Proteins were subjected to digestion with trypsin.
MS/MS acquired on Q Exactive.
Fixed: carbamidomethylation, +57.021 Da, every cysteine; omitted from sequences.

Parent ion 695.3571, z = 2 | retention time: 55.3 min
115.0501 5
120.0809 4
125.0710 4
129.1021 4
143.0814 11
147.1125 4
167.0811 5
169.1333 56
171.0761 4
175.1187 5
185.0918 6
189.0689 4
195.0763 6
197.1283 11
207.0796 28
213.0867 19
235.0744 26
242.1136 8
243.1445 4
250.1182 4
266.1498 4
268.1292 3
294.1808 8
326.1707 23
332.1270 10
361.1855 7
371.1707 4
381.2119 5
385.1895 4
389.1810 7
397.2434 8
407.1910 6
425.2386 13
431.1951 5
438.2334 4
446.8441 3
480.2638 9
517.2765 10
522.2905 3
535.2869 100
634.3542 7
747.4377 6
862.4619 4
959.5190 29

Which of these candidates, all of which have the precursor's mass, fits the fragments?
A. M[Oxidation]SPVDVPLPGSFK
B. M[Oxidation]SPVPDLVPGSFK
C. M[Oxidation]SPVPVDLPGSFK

B, namely M[Oxidation]SPVPDLVPGSFK. Matched b and y ions by option: 10 for A, 13 for B and 11 for C.

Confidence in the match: firm
Ion assignments: {"y5": 535.29, "int(PV-CO)": 169.13, "y9": 959.52, "a2": 207.08, "b2": 235.07, "int(PDL)": 326.17, "int(PD)": 213.09, "int(VPDL)": 425.24, "int(PV)": 197.13, "y5-H2O": 517.28, "b3": 332.13, "y9++": 480.26, "int(PGS)": 242.11, "y2": 294.18, "int(PGSF)": 389.18, "y6": 634.35, "y7": 747.44, "int(SP)": 185.09, "y3": 381.21, "b4": 431.20, "int(SP-H2O)": 167.08, "y8": 862.46, "y4": 438.23, "imm(F)": 120.08, "y1": 147.11, "y1-H2O": 129.10, "b2-CH4SO": 171.08, "b3-CH4SO": 268.13, "int(PVPDL)": 522.29}